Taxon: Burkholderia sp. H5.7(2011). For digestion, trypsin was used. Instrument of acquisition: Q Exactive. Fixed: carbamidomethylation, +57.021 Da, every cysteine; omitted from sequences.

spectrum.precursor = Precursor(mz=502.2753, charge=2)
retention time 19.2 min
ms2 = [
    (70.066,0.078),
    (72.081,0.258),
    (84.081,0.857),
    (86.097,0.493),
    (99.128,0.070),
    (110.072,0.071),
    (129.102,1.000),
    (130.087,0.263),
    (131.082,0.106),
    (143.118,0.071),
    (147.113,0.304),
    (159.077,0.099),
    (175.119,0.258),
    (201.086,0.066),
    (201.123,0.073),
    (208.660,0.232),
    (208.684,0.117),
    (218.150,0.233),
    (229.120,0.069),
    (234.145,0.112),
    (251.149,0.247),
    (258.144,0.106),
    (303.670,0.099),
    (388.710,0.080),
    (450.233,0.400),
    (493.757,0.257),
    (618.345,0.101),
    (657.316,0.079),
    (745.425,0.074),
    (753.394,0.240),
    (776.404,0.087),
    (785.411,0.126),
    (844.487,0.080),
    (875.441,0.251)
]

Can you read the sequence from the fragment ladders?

Taking the precursor at m/z 502.2753 with its charge of 2+, we get a neutral mass of 1002.536 Da.

y series, C-terminal end first, starting from the mass of water plus a proton (19.018):
y1 147.113: +128.095 = K
y2 234.145: +87.032 = S
y? 618.345: +384.200 = an unassigned stretch
y? 875.441: +257.096 = perhaps C(+57.02) + P, or E + Q (order unknown)
Taking the last y ion from MH+ leaves 128.10 = K

From the N-terminus, the b series, with one proton (1.007) as its origin:
b2 258.144: +257.137 = perhaps E + K, or R + T (order unknown)
b? 657.316: +399.172 = an unassigned stretch
Remaining mass between the last b ion and MH+ - H2O: 328.22 = an unassigned stretch

Given the precursor mass, the b ion at 258.144 and the y ion at 875.441 break bonds that are 129.03 apart: E
Given the precursor mass, the b ion at 258.144 and the y ion at 618.345 break bonds that are 128.06 apart: Q
Given the precursor mass, the b ion at 657.316 and the y ion at 618.345 break bonds that are 271.11 apart: perhaps D + R (order unknown)
Given the precursor mass, the b ion at 657.316 and the y ion at 234.145 break bonds that are 113.09 apart: L/I

Putting the steps together: KEQ[271.11 Da]LSK. This is not a full sequence. L is written for L/I.

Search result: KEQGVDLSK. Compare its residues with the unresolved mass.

GVD accounts for the 271.11 gap (calc. 271.117).
Total: 1002.535 Da calculated, 1002.536 Da from the precursor.

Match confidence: secure, 99%
Peak assignments:
- y1, 147.113
- y2, 234.145
- y6, 618.345
- y8, 875.441
- b2, 258.144
- b6, 657.316
- y1-18, 129.102
- y1-17, 130.087
- parent-17(2+), 493.757
- imm V, 72.081
- imm K-17, 84.081
- imm L/I, 86.097